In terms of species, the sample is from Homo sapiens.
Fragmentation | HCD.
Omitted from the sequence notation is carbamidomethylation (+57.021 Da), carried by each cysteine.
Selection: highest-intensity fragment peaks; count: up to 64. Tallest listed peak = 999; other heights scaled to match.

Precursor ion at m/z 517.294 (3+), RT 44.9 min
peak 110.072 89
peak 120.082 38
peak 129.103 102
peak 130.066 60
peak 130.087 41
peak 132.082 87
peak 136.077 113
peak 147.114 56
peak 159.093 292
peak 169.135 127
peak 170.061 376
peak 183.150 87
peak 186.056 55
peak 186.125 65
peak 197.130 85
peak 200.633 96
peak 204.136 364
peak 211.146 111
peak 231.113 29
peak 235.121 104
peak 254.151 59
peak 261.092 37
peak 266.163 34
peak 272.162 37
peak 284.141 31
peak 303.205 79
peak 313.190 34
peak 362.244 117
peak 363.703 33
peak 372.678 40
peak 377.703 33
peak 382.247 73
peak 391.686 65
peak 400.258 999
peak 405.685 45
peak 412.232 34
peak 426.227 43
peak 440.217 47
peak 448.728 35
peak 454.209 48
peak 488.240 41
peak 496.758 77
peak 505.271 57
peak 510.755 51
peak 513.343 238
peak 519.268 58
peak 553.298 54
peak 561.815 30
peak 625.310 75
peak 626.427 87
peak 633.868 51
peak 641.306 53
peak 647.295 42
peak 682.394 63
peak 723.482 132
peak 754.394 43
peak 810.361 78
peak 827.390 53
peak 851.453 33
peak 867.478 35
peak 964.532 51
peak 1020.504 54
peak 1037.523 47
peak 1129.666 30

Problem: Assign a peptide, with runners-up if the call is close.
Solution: WPHKDYPLIPVGK - 99%

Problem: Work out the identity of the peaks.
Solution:
| m/z | ion |
|---|---|
| 110.072 | imm. H |
| 129.103 | y1-18 |
| 130.087 | y1-17 |
| 136.077 | imm. Y |
| 147.114 | y1 |
| 159.093 | imm. W |
| 169.135 | internal PV-28 |
| 183.150 | internal PL-28 |
| 186.125 | y2-18 |
| 197.130 | internal PV |
| 200.633 | y4^2+ |
| 204.136 | y2 |
| 211.146 | internal PL |
| 235.121 | internal PH |
| 254.151 | internal PVG |
| 266.163 | internal HK |
| 284.141 | b2 |
| 303.205 | y3 |
| 362.244 | y7^2+ |
| 382.247 | y4-18 |
| 400.258 | y4 |
| 405.685 | b6-17^2+ |
| 454.209 | b7-17^2+ |
| 510.755 | b8-17^2+ |
| 513.343 | y5 |
| 519.268 | b8^2+ |
| 626.427 | y6 |
| 633.868 | y11^2+ |
| 641.306 | internal PHKDY |
| 647.295 | b5-17 |
| 682.394 | y12^2+ |
| 723.482 | y7 |
| 810.361 | b6-17 |
| 827.390 | b6 |
| 1020.504 | b8-17 |
| 1037.523 | b8 |
| 1129.666 | y10 |

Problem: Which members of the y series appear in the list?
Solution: y1, y2, y3, y4, y5, y6, y7, y10, y11 and y12.